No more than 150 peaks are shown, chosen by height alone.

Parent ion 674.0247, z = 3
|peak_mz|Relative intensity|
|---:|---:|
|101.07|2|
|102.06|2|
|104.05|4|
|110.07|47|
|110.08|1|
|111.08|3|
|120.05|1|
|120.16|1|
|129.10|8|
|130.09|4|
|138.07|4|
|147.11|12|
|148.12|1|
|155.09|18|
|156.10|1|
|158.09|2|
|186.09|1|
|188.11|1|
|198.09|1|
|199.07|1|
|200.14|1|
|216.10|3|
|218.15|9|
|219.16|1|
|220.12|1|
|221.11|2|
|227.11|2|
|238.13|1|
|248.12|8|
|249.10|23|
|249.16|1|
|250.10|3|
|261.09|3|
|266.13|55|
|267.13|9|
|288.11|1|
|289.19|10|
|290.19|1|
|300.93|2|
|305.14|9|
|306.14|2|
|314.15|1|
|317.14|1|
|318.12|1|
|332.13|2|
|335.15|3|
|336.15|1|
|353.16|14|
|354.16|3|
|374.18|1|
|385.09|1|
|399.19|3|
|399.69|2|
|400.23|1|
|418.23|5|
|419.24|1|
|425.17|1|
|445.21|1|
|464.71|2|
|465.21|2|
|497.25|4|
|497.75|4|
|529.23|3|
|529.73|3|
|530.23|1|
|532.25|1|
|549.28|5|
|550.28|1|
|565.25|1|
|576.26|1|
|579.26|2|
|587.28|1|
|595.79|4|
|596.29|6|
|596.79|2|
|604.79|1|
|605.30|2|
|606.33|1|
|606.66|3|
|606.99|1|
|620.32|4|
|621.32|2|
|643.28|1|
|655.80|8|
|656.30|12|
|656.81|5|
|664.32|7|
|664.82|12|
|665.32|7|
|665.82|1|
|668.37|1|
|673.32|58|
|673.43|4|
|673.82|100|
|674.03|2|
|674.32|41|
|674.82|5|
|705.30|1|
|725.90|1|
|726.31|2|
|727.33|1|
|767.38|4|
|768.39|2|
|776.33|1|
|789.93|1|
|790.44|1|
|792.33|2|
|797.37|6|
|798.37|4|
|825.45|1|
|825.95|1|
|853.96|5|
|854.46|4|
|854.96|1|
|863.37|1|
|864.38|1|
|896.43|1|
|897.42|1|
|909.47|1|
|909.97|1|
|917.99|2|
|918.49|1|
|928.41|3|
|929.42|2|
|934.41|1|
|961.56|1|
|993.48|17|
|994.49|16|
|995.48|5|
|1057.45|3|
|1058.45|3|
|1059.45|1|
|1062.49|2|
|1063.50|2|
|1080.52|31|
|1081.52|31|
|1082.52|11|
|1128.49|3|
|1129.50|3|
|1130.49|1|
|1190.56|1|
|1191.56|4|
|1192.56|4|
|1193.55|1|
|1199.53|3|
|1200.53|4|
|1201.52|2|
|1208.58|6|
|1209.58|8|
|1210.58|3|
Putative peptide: NAQGAQDAHEAIRPSSVLR (confidence 90%)
Theoretical neutral mass: 2019.0246 Da
Mass error: +13.7 ppm
Matched intensity: 11%
Bonds covered: 5 of 18
Organism: Carnobacterium divergens
Residues whose order the peaks leave open: N1-A2, D7-R19
Fragment assignments: y13++ at 725.90, y14++ at 789.93, y15++ at 825.45, y16++ at 853.96, y17++ at 917.99, b2 at 186.09, b3 at 314.15, y17-NH3++ at 909.47, b4-H2O at 353.16, a2 at 158.09, Q immonium at 101.07, E immonium at 102.06, H immonium at 110.07, H immonium isotope at 111.08, b4-H2O isotope at 354.16, y14++ isotope at 790.44, y15++ isotope at 825.95, y16++ isotope at 854.46, y16++ 2nd isotope at 854.96, y17-NH3++ isotope at 909.97, y17++ isotope at 918.49
Probably co-isolated: HQSPEFAMEAAK, charge 2, m/z 673.32; its peaks: y1 at 147.11, y2 at 218.15, b2 at 266.13, y3 at 289.19, y4 at 418.23, y5 at 549.28, b5 at 579.26, y6 at 620.32, y7 at 767.38, b7 at 797.37, y8 at 896.43, b8 at 928.41, y9 at 993.48, b9 at 1057.45, y10 at 1080.52, b10 at 1128.49, b11 at 1199.53, y11 at 1208.58

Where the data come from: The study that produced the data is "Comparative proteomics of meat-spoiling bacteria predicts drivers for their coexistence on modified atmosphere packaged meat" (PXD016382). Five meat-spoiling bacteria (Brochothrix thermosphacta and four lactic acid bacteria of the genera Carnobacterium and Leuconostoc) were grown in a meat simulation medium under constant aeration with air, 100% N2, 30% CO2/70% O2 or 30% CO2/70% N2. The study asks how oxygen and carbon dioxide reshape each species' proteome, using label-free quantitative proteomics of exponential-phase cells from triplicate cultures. The sample: material: bacterial cells; medium: meat simulation medium; time: exponential growth phase. Digest: trypsin. Precursors were fragmented using HCD; instrument: Q Exactive HF-X.